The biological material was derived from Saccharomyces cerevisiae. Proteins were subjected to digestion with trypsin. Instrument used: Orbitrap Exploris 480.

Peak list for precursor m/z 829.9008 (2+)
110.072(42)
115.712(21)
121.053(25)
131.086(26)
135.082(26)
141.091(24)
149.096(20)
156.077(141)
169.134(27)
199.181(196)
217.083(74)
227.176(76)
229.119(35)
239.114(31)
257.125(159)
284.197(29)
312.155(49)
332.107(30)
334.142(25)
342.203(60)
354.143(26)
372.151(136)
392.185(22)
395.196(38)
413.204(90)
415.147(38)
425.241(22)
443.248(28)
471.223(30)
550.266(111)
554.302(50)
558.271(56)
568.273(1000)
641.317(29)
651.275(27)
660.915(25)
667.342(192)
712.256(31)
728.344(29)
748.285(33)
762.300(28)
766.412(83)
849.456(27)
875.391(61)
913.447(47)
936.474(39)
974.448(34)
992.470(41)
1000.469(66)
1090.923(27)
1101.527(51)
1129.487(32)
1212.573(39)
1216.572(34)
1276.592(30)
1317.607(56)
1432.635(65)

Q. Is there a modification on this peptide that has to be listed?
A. Yes, this peptide carries oxidation on M8.

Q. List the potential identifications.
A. LLDTDTSM(+15.99)VVPVDTH - confident

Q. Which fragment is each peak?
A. y5 at 568.273, a2 at 199.181, y6 at 667.342, y2 at 257.125, y1 at 156.077, y3 at 372.151, y5-H2O at 550.266, internal PVDT at 413.204, y7 at 766.412, b2 at 227.176, internal DT at 217.083, y9 at 1000.469, y13 at 1432.635, b8-H2O at 875.391, b3 at 342.203, b5 at 558.271, y12 at 1317.607, y10 at 1101.527, internal PVD at 312.155, y8 at 913.447, H immonium at 110.072, b9 at 992.470, internal LD at 229.119, b9-H2O at 974.448, y11 at 1216.572, y2-H2O at 239.114, y4 at 471.223, internal DTD at 332.107, b6-H2O at 641.317, b7-H2O at 728.344, b4 at 443.248, y3-H2O at 354.143, internal SM(+15.99)V at 334.142, b4-H2O at 425.241

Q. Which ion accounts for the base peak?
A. The ion observed at m/z 568.273 is y5. It represents the last 5 residues (PVDTH), charge 1+.

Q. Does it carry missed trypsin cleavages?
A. No.